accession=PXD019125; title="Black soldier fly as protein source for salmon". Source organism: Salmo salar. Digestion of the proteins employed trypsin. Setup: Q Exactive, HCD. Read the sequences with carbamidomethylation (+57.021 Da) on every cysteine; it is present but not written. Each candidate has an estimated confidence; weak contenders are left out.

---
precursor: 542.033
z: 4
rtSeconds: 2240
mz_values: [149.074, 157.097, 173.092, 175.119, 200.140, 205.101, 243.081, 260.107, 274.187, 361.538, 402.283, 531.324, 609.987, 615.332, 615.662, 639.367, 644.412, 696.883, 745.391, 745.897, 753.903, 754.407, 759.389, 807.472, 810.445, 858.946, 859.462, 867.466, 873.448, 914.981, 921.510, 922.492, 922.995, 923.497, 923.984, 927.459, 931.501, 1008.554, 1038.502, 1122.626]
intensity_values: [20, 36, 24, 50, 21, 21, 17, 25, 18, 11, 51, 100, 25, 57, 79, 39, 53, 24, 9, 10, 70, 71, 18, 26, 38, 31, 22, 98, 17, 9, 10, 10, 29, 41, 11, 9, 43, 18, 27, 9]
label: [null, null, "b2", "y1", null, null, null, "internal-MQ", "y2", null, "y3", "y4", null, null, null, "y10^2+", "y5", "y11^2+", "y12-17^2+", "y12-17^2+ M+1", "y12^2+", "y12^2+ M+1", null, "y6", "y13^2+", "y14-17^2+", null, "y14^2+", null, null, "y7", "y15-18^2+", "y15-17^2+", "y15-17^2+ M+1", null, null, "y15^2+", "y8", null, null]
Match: ATMQNLNDRLSNYLEKVR - 0.99
Modifications: none | Molecular formula: C91H153N29O30S | Calculated monoisotopic mass: 2164.1059 Da | Bond coverage: 15 of 17 | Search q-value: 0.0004 | Neutral mass: 2164.103 Da